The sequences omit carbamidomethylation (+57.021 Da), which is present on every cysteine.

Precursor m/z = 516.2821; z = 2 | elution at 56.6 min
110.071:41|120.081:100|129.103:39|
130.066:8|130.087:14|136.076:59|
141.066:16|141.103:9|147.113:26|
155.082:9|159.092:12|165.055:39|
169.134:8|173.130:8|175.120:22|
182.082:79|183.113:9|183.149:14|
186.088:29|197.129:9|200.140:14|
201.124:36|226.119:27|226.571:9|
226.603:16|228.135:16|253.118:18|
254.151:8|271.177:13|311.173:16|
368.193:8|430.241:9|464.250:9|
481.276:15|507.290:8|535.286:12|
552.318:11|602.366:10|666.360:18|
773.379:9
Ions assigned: imm Y = 136.076, y1+ = 182.082, b3+ = 186.088, y2+ = 253.118, GPV internal = 254.151, PVN internal = 311.173, GPVN internal = 368.193, b7+ = 552.318, b8+ = 666.360
Proposed peptides:
* GGALGPVNIAY (confidence 0.99)
Calculated mass: 1030.5447 Da
Cleavages seen: 5 of 10
Precursor neutral mass: 1030.550 Da
Order taken from the database: G1-A3, L4-V7

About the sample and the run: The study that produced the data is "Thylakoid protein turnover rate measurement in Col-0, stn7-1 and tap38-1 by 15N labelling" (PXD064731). Taxon: Arabidopsis thaliana. Recorded for this sample: strain: Col-0; genotype: wild type; treatment: 15N metabolic labelling. Proteins were cut into peptides with trypsin. Fragmentation: HCD; instrument: Orbitrap Exploris 240.